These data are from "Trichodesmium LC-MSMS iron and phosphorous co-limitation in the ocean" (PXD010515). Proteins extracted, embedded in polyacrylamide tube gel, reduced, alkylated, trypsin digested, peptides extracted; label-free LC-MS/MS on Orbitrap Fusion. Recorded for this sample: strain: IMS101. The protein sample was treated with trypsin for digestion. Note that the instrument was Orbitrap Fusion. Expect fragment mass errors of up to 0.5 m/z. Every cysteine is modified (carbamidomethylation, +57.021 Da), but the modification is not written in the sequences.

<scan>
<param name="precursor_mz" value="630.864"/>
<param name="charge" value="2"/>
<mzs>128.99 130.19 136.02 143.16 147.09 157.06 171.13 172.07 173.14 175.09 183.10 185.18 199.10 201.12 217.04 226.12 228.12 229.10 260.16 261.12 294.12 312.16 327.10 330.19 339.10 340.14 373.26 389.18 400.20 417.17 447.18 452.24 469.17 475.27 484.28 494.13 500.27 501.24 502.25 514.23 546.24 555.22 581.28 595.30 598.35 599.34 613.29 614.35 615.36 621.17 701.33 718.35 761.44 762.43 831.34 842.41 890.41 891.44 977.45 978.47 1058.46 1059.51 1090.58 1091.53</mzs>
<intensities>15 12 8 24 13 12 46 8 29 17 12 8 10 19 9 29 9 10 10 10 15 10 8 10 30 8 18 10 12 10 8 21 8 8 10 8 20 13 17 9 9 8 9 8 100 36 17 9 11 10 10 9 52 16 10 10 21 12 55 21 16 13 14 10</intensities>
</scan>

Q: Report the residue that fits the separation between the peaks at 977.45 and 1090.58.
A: The gap equals 113.13 and corresponds to leucine or isoleucine (L/I), which has a residue mass of 113.08.

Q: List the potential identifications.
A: VALSEYPQLLK 0.99

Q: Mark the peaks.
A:
mz,ion
128.99,y1-H2O
136.02,immonium Y
143.16,a2
147.09,y1
171.13,b2
260.16,y2
373.26,y3
484.28,y4-NH3
500.27,b5
581.28,y10++ or y5-NH3
598.35,y5
599.34,y5 13C
761.44,y6
762.43,y6 13C
890.41,y7
891.44,y7 13C
977.45,y8
978.47,y8 13C
1090.58,y9
1091.53,y9 13C

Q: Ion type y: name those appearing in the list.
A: y1, y2, y3, y5, y6, y7, y8 and y9.